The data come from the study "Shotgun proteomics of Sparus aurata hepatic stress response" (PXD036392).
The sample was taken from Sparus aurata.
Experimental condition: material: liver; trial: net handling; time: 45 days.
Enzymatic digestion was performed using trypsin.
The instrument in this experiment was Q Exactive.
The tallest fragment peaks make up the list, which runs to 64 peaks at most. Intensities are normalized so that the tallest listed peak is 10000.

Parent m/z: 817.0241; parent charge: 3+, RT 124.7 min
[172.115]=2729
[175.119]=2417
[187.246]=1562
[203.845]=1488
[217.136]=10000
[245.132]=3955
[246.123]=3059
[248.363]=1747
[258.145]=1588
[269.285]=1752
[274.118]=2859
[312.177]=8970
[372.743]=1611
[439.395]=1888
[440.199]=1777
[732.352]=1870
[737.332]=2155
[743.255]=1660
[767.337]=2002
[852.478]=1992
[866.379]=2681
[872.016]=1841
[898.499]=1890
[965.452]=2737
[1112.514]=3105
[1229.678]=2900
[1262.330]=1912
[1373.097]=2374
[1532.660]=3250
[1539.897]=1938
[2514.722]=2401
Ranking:
#1 MIVDTAGNDPYC[Carbamidomethyl]FVEFYDHR - strong, 90%
Formula: C109H153N27O34S2
Monoisotopic mass: 2448.0515 Da
Cleavages seen: 8 of 19
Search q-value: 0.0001
From protein: Cytotoxic granule associated RNA binding protein TIA1 (tia1, A0A671XQA6)
Position in protein: 38-57
Taxon: Sparus aurata
Neutral mass: 2448.050 Da
Marked peaks:
y1 175.119
y2 312.177
y5 737.332
y6 866.379
y7 965.452
y8 1112.514
y11 1532.660
b2 245.132
a2 217.136